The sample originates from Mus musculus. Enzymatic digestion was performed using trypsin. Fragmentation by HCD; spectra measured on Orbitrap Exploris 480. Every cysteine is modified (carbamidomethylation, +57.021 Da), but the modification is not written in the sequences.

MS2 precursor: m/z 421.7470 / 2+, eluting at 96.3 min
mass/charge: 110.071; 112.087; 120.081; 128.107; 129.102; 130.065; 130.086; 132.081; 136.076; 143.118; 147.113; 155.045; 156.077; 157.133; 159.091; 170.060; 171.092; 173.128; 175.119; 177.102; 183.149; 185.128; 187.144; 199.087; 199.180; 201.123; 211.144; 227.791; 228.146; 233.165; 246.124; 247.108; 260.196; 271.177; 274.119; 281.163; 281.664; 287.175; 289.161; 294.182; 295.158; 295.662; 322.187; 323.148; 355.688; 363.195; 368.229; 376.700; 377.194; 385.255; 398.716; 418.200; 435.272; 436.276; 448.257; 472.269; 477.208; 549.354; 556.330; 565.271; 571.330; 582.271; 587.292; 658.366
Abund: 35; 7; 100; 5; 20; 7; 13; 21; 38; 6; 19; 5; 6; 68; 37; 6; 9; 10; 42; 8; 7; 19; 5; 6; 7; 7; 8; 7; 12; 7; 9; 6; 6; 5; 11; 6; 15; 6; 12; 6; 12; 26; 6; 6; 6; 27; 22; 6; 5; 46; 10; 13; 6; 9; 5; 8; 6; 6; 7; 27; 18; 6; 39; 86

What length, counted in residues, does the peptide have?
Its length is 7 residues.

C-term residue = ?
That is arginine (R).

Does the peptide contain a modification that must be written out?
No, none.

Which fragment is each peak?
y1 +R 175.119
y3 +PL 385.255
y4 +W 571.330
y5 +S 658.366
b2 +AL 185.128
y2-NH3 271.177
y3-NH3 368.229
a2 157.133
imm(R-NH3) 112.087
imm(W) 159.091

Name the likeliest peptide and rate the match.
ALSWPLR, probable, 90%
Probably mixed in: RAPFDLFENR/3 at m/z 422.22, with b2 228.146, y2 289.161, y3 418.200, b4 472.269, y4 565.271, b5 587.292